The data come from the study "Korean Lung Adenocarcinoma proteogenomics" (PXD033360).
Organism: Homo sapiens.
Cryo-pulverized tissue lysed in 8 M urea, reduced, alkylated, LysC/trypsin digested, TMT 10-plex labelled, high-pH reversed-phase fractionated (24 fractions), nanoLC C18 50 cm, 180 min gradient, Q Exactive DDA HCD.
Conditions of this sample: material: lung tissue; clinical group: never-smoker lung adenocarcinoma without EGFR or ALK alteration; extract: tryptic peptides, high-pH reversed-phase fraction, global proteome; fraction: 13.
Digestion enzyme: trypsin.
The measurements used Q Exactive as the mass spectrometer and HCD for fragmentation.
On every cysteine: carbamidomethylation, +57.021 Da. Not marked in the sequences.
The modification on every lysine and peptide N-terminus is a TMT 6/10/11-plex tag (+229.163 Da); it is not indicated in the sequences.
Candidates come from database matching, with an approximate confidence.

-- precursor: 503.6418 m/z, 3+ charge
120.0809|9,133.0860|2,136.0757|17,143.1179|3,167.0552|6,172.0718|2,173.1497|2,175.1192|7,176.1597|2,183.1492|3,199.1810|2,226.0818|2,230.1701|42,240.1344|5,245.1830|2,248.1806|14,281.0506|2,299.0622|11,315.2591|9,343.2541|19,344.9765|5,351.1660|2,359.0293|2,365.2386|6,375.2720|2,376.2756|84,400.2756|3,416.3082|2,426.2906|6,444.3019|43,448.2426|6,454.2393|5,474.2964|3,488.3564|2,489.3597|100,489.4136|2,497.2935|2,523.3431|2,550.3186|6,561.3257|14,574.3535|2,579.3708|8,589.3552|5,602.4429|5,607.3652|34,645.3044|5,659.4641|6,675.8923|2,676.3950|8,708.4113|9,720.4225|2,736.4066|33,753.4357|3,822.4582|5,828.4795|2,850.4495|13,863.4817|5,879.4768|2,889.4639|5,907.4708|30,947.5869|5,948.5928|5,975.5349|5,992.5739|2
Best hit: LTYENGLLK [near certain]
Modifications: only the fixed ones | Elemental formula: C64[13C]8H119N13[15N]2O19 | Theoretical neutral mass: 1507.9016 Da | Intensity explained: 73% | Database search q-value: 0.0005 | Organism: Homo sapiens | Observed mass: 1507.904 Da | Order not fixed by the main ion series: none
Fragment matches:
120.0809|9 ?,133.0860|2 ?,136.0757|17 Y immonium,143.1179|3 ?,167.0552|6 ?,172.0718|2 internal NG,173.1497|2 ?,175.1192|7 ?,176.1597|2 ?,183.1492|3 ?,199.1810|2 ?,226.0818|2 ?,230.1701|42 intact tag,240.1344|5 ?,245.1830|2 y2^2+,248.1806|14 ?,281.0506|2 ?,299.0622|11 ?,315.2591|9 a1,343.2541|19 b1,344.9765|5 ?,351.1660|2 ?,359.0293|2 ?,365.2386|6 ?,375.2720|2 ?,376.2756|84 y1,400.2756|3 ?,416.3082|2 a2,426.2906|6 b2-18,444.3019|43 b2,448.2426|6 ?,454.2393|5 ?,474.2964|3 ?,488.3564|2 ?,489.3597|100 y2,489.4136|2 ?,497.2935|2 ?,523.3431|2 ?,550.3186|6 ?,561.3257|14 ?,574.3535|2 ?,579.3708|8 a3,589.3552|5 b3-18,602.4429|5 y3,607.3652|34 b3,645.3044|5 ?,659.4641|6 y4,675.8923|2 ?,676.3950|8 ?,708.4113|9 a4,720.4225|2 ?,736.4066|33 b4,753.4357|3 ?,822.4582|5 a5,828.4795|2 ?,850.4495|13 b5,863.4817|5 ?,879.4768|2 a6,889.4639|5 b6-18,907.4708|30 b6,947.5869|5 ?,948.5928|5 ?,975.5349|5 ?,992.5739|2 ?